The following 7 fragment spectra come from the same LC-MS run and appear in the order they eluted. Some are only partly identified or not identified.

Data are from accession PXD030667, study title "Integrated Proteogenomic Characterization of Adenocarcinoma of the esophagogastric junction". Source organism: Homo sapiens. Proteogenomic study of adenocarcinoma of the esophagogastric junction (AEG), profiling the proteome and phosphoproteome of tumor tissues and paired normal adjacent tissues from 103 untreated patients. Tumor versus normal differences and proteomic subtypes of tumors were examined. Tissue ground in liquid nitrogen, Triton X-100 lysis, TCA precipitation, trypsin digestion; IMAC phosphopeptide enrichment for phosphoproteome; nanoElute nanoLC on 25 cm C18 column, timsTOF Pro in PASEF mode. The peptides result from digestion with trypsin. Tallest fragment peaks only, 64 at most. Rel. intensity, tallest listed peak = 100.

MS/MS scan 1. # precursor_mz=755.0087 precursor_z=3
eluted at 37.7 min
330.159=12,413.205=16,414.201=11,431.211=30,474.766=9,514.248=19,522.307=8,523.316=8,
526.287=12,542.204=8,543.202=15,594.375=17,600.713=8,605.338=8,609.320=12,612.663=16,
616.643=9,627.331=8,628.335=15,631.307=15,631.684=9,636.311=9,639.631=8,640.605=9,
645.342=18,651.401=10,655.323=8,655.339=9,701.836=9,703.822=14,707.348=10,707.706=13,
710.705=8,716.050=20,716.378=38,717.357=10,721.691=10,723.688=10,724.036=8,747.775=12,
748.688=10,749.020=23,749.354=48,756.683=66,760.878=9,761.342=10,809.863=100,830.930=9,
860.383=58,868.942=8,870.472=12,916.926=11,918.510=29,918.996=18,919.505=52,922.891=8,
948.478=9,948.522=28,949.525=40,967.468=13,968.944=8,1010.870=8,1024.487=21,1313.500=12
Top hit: SELTLTPDPAPPM[Oxidation]AHS[Phospho]PLHR, strong, 90%
Formula: C95H152N27O33PS | Mass error: -20.4 ppm
Fragment assignments:
330.159=12 "?",413.205=16 "b4-H2O+",414.201=11 "?",431.211=30 "b4+",474.766=9 "?",514.248=19 "?",522.307=8 "y4+",523.316=8 "?",
526.287=12 "b5-H2O+",542.204=8 "?",543.202=15 "?",594.375=17 "?",600.713=8 "?",605.338=8 "?",609.320=12 "?",612.663=16 "?",
616.643=9 "?",627.331=8 "b6-H2O+",628.335=15 "?",631.307=15 "?",631.684=9 "?",636.311=9 "?",639.631=8 "?",640.605=9 "?",
645.342=18 "b6+",651.401=10 "?",655.323=8 "?",655.339=9 "?",701.836=9 "?",703.822=14 "y12++",707.348=10 "?",707.706=13 "?",
710.705=8 "?",716.050=20 "?",716.378=38 "?",717.357=10 "?",721.691=10 "?",723.688=10 "?",724.036=8 "?",747.775=12 "?",
748.688=10 "?",749.020=23 "p-H2O+++",749.354=48 "p-NH3+++",756.683=66 "?",760.878=9 "y14-H3PO4++",761.342=10 "y13++",809.863=100 "y14++",830.930=9 "?",
860.383=58 "y15++",868.942=8 "?",870.472=12 "?",916.926=11 "y16++",918.510=29 "?",918.996=18 "?",919.505=52 "?",922.891=8 "?",
948.478=9 "?",948.522=28 "?",949.525=40 "?",967.468=13 "?",968.944=8 "?",1010.870=8 "?",1024.487=21 "?",1313.500=12 "?"

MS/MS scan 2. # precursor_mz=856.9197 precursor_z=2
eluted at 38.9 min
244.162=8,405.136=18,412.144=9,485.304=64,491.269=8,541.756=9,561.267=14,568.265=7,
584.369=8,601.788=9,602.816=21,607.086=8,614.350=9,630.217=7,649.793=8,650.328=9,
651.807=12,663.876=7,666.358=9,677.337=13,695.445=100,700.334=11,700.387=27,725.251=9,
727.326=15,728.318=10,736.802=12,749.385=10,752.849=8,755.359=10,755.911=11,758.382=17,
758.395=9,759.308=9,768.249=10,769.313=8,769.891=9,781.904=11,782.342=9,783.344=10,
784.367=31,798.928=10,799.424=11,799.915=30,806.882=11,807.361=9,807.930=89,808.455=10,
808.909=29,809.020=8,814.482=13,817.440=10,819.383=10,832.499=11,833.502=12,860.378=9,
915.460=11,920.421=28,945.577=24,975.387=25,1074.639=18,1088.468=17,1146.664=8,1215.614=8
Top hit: SQGS[Phospho]QAELHPLPQLK, strong, 90% / S[Phospho]QGSQAELHPLPQLK, very weak, 5%
Formula: C71H118N21O26P | Mass error: -2.7 ppm
Fragment assignments, taking the likeliest candidate:
244.162=8 "?",405.136=18 "?",412.144=9 "?",485.304=64 "y4+",491.269=8 "?",541.756=9 "?",561.267=14 "?",568.265=7 "?",
584.369=8 "?",601.788=9 "?",602.816=21 "?",607.086=8 "?",614.350=9 "?",630.217=7 "?",649.793=8 "?",650.328=9 "?",
651.807=12 "?",663.876=7 "?",666.358=9 "?",677.337=13 "?",695.445=100 "y6+",700.334=11 "?",700.387=27 "y13-H3PO4++",725.251=9 "?",
727.326=15 "b13++",728.318=10 "?",736.802=12 "?",749.385=10 "y13++",752.849=8 "?",755.359=10 "?",755.911=11 "?",758.382=17 "?",
758.395=9 "?",759.308=9 "?",768.249=10 "b7+",769.313=8 "?",769.891=9 "?",781.904=11 "?",782.342=9 "?",783.344=10 "?",
784.367=31 "?",798.928=10 "?",799.424=11 "?",799.915=30 "?",806.882=11 "?",807.361=9 "?",807.930=89 "p-H3PO4++",808.455=10 "?",
808.909=29 "?",809.020=8 "?",814.482=13 "?",817.440=10 "?",819.383=10 "?",832.499=11 "y7+",833.502=12 "?",860.378=9 "?",
915.460=11 "?",920.421=28 "b9-H3PO4+",945.577=24 "y8+",975.387=25 "?",1074.639=18 "y9+",1088.468=17 "?",1146.664=8 "?",1215.614=8 "?"

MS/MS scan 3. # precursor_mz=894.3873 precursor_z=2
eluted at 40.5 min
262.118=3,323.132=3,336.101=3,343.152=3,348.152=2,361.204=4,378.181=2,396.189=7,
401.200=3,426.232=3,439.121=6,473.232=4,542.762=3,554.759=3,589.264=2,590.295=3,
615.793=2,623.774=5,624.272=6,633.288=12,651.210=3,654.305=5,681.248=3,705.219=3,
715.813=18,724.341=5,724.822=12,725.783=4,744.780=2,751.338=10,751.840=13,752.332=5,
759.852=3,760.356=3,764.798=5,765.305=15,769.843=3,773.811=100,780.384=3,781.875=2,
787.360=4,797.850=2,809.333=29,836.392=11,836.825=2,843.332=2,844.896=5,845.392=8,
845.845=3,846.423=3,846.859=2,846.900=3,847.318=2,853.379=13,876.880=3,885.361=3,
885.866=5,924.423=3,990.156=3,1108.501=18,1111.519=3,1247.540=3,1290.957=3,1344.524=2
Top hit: VAAPSSS[Phospho]PSAEAEYWR, strong, 95%
Formula: C75H111N20O29P | Mass error: +2.1 ppm
Fragment assignments:
262.118=3 "?",323.132=3 "?",336.101=3 "?",343.152=3 "?",348.152=2 "?",361.204=4 "y2+",378.181=2 "?",396.189=7 "?",
401.200=3 "?",426.232=3 "b5+",439.121=6 "internal PSSS[Phospho]",473.232=4 "?",542.762=3 "?",554.759=3 "y9++",589.264=2 "y10-H3PO4++",590.295=3 "?",
615.793=2 "?",623.774=5 "?",624.272=6 "?",633.288=12 "?",651.210=3 "?",654.305=5 "?",681.248=3 "?",705.219=3 "?",
715.813=18 "?",724.341=5 "y5+",724.822=12 "y13-H3PO4++",725.783=4 "?",744.780=2 "?",751.338=10 "?",751.840=13 "?",752.332=5 "?",
759.852=3 "?",760.356=3 "y14-H3PO4++",764.798=5 "y13-H2O++",765.305=15 "y13-NH3++",769.843=3 "?",773.811=100 "y13++",780.384=3 "?",781.875=2 "?",
787.360=4 "?",797.850=2 "?",809.333=29 "y14++",836.392=11 "?",836.825=2 "?",843.332=2 "?",844.896=5 "?",845.392=8 "p-H3PO4++",
845.845=3 "?",846.423=3 "?",846.859=2 "?",846.900=3 "?",847.318=2 "?",853.379=13 "y6+",876.880=3 "?",885.361=3 "?",
885.866=5 "p-NH3++",924.423=3 "y7+",990.156=3 "?",1108.501=18 "y9+",1111.519=3 "?",1247.540=3 "?",1290.957=3 "?",1344.524=2 "y11-H2O+"

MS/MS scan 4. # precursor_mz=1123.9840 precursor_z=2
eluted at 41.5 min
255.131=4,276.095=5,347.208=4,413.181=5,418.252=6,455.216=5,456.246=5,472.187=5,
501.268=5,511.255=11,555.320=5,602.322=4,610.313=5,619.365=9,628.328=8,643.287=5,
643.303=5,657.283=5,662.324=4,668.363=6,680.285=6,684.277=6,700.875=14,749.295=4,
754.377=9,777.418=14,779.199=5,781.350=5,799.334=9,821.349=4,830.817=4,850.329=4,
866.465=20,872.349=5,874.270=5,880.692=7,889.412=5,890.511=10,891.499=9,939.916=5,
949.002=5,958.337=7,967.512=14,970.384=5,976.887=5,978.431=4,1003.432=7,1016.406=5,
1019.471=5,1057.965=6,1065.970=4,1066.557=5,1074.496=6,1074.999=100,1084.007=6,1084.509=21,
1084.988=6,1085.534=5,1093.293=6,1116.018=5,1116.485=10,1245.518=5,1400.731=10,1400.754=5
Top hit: IEEDRC[Carbamidomethyl]S[Phospho]NSADITGPSFIR, weak, 55% / IEEDRC[Carbamidomethyl]SNS[Phospho]ADITGPSFIR, very weak, 35%
Fragment assignments, taking the likeliest candidate:
255.131=4 "?",276.095=5 "?",347.208=4 "?",413.181=5 "?",418.252=6 "y3-NH3+",455.216=5 "?",456.246=5 "?",472.187=5 "?",
501.268=5 "?",511.255=11 "?",555.320=5 "?",602.322=4 "y5-NH3+",610.313=5 "?",619.365=9 "y5+",628.328=8 "?",643.287=5 "?",
643.303=5 "b5+",657.283=5 "?",662.324=4 "?",668.363=6 "?",680.285=6 "?",684.277=6 "?",700.875=14 "?",749.295=4 "?",
754.377=9 "?",777.418=14 "y7+",779.199=5 "?",781.350=5 "?",799.334=9 "?",821.349=4 "?",830.817=4 "?",850.329=4 "?",
866.465=20 "?",872.349=5 "b7-H3PO4+",874.270=5 "?",880.692=7 "?",889.412=5 "y16-H3PO4++",890.511=10 "y8+",891.499=9 "?",939.916=5 "?",
949.002=5 "?",958.337=7 "?",967.512=14 "?",970.384=5 "?",976.887=5 "?",978.431=4 "?",1003.432=7 "?",1016.406=5 "?",
1019.471=5 "?",1057.965=6 "?",1065.970=4 "?",1066.557=5 "?",1074.496=6 "?",1074.999=100 "p-H3PO4++",1084.007=6 "?",1084.509=21 "?",
1084.988=6 "?",1085.534=5 "?",1093.293=6 "?",1116.018=5 "?",1116.485=10 "?",1245.518=5 "?",1400.731=10 "?",1400.754=5 "?"

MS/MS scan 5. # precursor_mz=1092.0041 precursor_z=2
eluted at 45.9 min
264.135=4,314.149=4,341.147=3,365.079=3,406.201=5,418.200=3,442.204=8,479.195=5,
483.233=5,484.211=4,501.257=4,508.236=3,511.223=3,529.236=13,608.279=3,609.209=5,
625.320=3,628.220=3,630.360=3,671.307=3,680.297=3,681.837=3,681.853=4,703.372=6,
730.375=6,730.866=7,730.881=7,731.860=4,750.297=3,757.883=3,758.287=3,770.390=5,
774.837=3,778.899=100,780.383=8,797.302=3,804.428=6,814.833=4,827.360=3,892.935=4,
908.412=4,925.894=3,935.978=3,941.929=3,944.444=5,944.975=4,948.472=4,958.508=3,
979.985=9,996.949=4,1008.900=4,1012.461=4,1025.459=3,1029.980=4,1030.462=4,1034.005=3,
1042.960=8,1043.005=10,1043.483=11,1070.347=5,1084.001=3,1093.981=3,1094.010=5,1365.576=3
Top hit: AGS[Phospho]PFSPPPSSSSLTGEAAISR, weak, 50% / AGSPFS[Phospho]PPPSSSSLTGEAAISR, weak, 40%
Fragment assignments, taking the likeliest candidate:
264.135=4 "?",314.149=4 "?",341.147=3 "?",365.079=3 "?",406.201=5 "?",418.200=3 "?",442.204=8 "b5-H3PO4+",479.195=5 "?",
483.233=5 "?",484.211=4 "?",501.257=4 "?",508.236=3 "?",511.223=3 "?",529.236=13 "b6-H3PO4+",608.279=3 "?",609.209=5 "b6-H2O+",
625.320=3 "?",628.220=3 "?",630.360=3 "?",671.307=3 "?",680.297=3 "?",681.837=3 "?",681.853=4 "y14++",703.372=6 "y7+",
730.375=6 "y15++",730.866=7 "?",730.881=7 "y15++ 13C",731.860=4 "?",750.297=3 "?",757.883=3 "?",758.287=3 "?",770.390=5 "y16-NH3++",
774.837=3 "?",778.899=100 "y16++",780.383=8 "?",797.302=3 "?",804.428=6 "y8+",814.833=4 "?",827.360=3 "?",892.935=4 "?",
908.412=4 "?",925.894=3 "?",935.978=3 "y19-NH3++",941.929=3 "?",944.444=5 "?",944.975=4 "?",948.472=4 "?",958.508=3 "?",
979.985=9 "?",996.949=4 "?",1008.900=4 "?",1012.461=4 "?",1025.459=3 "?",1029.980=4 "?",1030.462=4 "?",1034.005=3 "?",
1042.960=8 "?",1043.005=10 "p-H3PO4++",1043.483=11 "?",1070.347=5 "?",1084.001=3 "?",1093.981=3 "?",1094.010=5 "?",1365.576=3 "?"

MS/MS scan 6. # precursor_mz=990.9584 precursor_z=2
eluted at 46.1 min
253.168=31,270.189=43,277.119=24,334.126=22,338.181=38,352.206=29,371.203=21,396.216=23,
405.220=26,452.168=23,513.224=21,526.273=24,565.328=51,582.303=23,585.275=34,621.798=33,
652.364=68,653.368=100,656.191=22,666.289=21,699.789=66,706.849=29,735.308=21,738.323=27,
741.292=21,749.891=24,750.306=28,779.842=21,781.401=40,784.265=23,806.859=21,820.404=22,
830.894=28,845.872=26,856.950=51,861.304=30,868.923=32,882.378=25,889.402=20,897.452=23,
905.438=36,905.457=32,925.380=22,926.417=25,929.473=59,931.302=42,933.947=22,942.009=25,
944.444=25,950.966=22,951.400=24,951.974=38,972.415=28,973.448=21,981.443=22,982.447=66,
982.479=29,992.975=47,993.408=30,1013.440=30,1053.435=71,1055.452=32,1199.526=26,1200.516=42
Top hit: IRPGEY[Phospho]EQFESTIGFK, strong, 90%
Formula: C87H130N21O30P | Mass error: -0.4 ppm
Fragment assignments:
253.168=31 "b2-NH3+",270.189=43 "b2+",277.119=24 "?",334.126=22 "?",338.181=38 "?",352.206=29 "?",371.203=21 "?",396.216=23 "?",
405.220=26 "?",452.168=23 "?",513.224=21 "?",526.273=24 "?",565.328=51 "y5+",582.303=23 "?",585.275=34 "?",621.798=33 "?",
652.364=68 "y6+",653.368=100 "?",656.191=22 "internal PGEY[Phospho]E",666.289=21 "?",699.789=66 "b11-H2O++",706.849=29 "?",735.308=21 "?",738.323=27 "?",
741.292=21 "?",749.891=24 "?",750.306=28 "b12-H2O++",779.842=21 "?",781.401=40 "y7+",784.265=23 "?",806.859=21 "b13-H2O++",820.404=22 "?",
830.894=28 "?",845.872=26 "?",856.950=51 "?",861.304=30 "?",868.923=32 "?",882.378=25 "?",889.402=20 "?",897.452=23 "?",
905.438=36 "?",905.457=32 "?",925.380=22 "b7+",926.417=25 "?",929.473=59 "?",931.302=42 "?",933.947=22 "?",942.009=25 "?",
944.444=25 "?",950.966=22 "?",951.400=24 "?",951.974=38 "?",972.415=28 "?",973.448=21 "?",981.443=22 "?",982.447=66 "p-NH3++",
982.479=29 "?",992.975=47 "?",993.408=30 "?",1013.440=30 "?",1053.435=71 "b8+",1055.452=32 "?",1199.526=26 "?",1200.516=42 "b9+"

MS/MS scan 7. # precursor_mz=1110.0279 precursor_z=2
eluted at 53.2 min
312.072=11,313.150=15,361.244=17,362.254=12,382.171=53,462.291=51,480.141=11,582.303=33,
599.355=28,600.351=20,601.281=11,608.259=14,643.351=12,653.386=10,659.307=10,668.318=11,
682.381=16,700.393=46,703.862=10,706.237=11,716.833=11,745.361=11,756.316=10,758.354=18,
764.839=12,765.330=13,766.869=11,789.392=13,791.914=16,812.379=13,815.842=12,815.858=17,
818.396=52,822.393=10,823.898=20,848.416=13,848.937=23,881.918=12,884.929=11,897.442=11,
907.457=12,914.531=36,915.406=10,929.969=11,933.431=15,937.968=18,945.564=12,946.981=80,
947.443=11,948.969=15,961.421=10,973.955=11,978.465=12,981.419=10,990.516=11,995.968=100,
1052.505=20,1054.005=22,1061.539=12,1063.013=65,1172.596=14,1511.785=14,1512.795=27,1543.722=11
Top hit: DIPTNS[Phospho]PELEETLTHTITK, strong, 85% / DIPT[Phospho]NSPELEETLTHTITK, very weak, 10%
Formula: C92H152N23O38P | Mass error: +0.3 ppm
Fragment assignments, taking the likeliest candidate:
312.072=11 "?",313.150=15 "internal PTN",361.244=17 "y3+",362.254=12 "?",382.171=53 "?",462.291=51 "y4+",480.141=11 "?",582.303=33 "?",
599.355=28 "y5+",600.351=20 "?",601.281=11 "?",608.259=14 "?",643.351=12 "y11++",653.386=10 "?",659.307=10 "?",668.318=11 "?",
682.381=16 "y6-H2O+",700.393=46 "y6+",703.862=10 "?",706.237=11 "internal PTNS[Phospho]PE",716.833=11 "?",745.361=11 "?",756.316=10 "?",758.354=18 "?",
764.839=12 "?",765.330=13 "?",766.869=11 "?",789.392=13 "?",791.914=16 "?",812.379=13 "?",815.842=12 "?",815.858=17 "?",
818.396=52 "?",822.393=10 "?",823.898=20 "?",848.416=13 "?",848.937=23 "?",881.918=12 "?",884.929=11 "?",897.442=11 "?",
907.457=12 "?",914.531=36 "y8+",915.406=10 "?",929.969=11 "?",933.431=15 "?",937.968=18 "?",945.564=12 "?",946.981=80 "y17-H3PO4++",
947.443=11 "y16++",948.969=15 "?",961.421=10 "?",973.955=11 "?",978.465=12 "?",981.419=10 "?",990.516=11 "?",995.968=100 "y17++",
1052.505=20 "y18++",1054.005=22 "?",1061.539=12 "?",1063.013=65 "?",1172.596=14 "y10+",1511.785=14 "y13+",1512.795=27 "?",1543.722=11 "?"